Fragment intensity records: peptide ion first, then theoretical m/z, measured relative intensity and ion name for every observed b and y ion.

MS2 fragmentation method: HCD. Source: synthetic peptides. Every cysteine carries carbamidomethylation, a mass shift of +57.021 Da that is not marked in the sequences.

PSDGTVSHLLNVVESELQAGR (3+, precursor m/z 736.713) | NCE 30
175.119 3 y1
185.092 12 b2
232.140 5 y2
300.119 10 b3
303.178 12 y3
357.140 2 b4
391.177 35 b8^2
431.236 16 y4
447.719 35 b9^2
458.188 2 b5
504.261 14 b10^2
544.320 27 y5
557.257 3 b6
561.283 100 b11^2
610.817 53 b12^2
644.289 5 b7
660.351 7 b13^2
673.363 14 y6
724.873 7 b14^2
760.395 61 y7
768.389 2 b15^2
781.348 15 b8
782.926 4 y14^2
826.442 4 y15^2
889.437 93 y8
894.432 11 b9
926.500 2 y17^2
953.481 2 b18^2
955.010 6 y18^2
988.506 68 y9
1007.516 11 b10
1012.524 11 y19^2
1056.040 19 y20^2
1087.574 16 y10
1121.559 15 b11
1201.617 28 y11
1220.627 11 b12
1314.701 17 y12
1319.695 3 b13
1427.785 5 y13

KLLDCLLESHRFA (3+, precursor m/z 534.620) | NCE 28
237.123 4 y2
242.186 9 b2
265.645 7 y4^2
309.161 27 y5^2
315.668 5 b5^2
355.270 5 b3
372.210 5 b6^2
373.683 15 y6^2
393.224 13 y3
428.752 2 b7^2
430.225 15 y7^2
470.297 10 b4
486.767 3 y8^2
493.273 2 b8^2
530.283 26 y4
566.782 23 y9^2
617.315 61 y5
624.296 29 y10^2
630.328 33 b5
680.838 100 y11^2
683.369 7 b11^2
737.380 84 y12^2
743.412 53 b6
746.358 78 y6
856.496 17 b7
859.442 26 y7
972.526 3 y8
985.539 7 b8
1072.571 2 b9
1247.584 3 y10

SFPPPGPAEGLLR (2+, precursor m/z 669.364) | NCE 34
175.119 5 y1
235.108 5 b2
378.224 8 y7^2
406.735 2 y8^2
455.261 27 y9^2
458.309 5 y4
503.788 100 y10^2
552.314 40 y11^2
587.351 2 y5
658.388 3 y6
755.441 5 y7
812.462 12 y8
909.515 45 y9
1006.568 25 y10
1103.621 5 y11

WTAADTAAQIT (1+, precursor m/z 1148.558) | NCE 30
288.134 46 b2
545.235 89 b5
646.283 57 b6
717.320 100 b7
788.357 87 b8
916.416 77 b9
1029.500 38 b10

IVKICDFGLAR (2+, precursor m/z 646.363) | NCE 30
175.119 8 y1
213.160 11 b2
246.156 2 y2
341.255 7 b3
416.262 4 y4
454.339 14 b4
540.287 100 y9^2
563.330 19 y5
589.821 22 y10^2
614.369 3 b5
678.357 9 y6
729.396 3 b6
838.388 65 y7
951.472 64 y8
1079.567 36 y9
1178.635 3 y10

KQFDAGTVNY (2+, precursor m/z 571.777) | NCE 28
182.081 61 y1
257.161 4 b2
296.124 80 y2
374.685 8 b7^2
395.193 6 y3
404.229 10 b3
424.219 2 b8^2
496.240 1 y4
519.256 14 b4
553.262 3 y5
590.293 17 b5
647.315 22 b6
748.362 97 b7
847.431 100 b8
961.474 51 b9

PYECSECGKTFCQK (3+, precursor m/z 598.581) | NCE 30
147.113 13 y1
261.123 28 b2
275.171 3 y2
390.166 14 b3
435.202 13 y3
514.736 16 y8^2
550.197 7 b4
582.270 10 y4
606.737 2 b10^2
622.774 12 y10^2
683.318 27 y5
702.789 49 y11^2
766.271 7 b6
767.310 83 y12^2
811.413 5 y6
848.842 100 y13^2
868.435 17 y7
1028.465 13 y8
1157.508 3 y9
1244.540 9 y10
1404.570 2 y11